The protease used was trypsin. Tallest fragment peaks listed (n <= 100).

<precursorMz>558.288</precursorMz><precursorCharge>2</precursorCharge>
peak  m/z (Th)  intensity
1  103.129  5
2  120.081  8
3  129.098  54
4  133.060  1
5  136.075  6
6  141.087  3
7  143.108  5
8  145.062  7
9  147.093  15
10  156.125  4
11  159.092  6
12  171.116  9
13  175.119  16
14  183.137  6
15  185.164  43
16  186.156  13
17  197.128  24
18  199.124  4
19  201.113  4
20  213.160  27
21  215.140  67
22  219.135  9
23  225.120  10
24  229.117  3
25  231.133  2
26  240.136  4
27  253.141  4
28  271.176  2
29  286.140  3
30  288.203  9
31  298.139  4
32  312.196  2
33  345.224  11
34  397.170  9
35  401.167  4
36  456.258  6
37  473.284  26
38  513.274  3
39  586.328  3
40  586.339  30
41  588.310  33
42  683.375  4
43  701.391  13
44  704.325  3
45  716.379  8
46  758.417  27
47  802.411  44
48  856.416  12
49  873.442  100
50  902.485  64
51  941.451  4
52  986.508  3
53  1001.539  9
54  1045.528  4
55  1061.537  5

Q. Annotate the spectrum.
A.
| m/z | ion |
|---|---|
| 175.119 | y1 |
| 215.140 | a2 |
| 225.120 | b2-H2O |
| 229.117 | internal-IN[Deamidated] |
| 271.176 | y2-NH3 |
| 286.140 | internal-IN[Deamidated]G |
| 288.203 | y2 |
| 345.224 | y3 |
| 397.170 | b4-H2O |
| 401.167 | internal-N[Deamidated]GLD |
| 456.258 | y4-NH3 |
| 473.284 | y4 |
| 588.310 | y5 |
| 683.375 | y6-H2O |
| 701.391 | y6 |
| 758.417 | y7 |
| 856.416 | y8-NH3 |
| 873.442 | y8 |
| 941.451 | b9 |

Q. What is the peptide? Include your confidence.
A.
- EIN[Deamidated]GLDQGLR	high, 99%

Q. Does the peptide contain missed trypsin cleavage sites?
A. Zero.

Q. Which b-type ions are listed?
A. b9.

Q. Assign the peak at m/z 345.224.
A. The ion y3 accounts for m/z 345.224: the last 3 residues (GLR), charge 1+.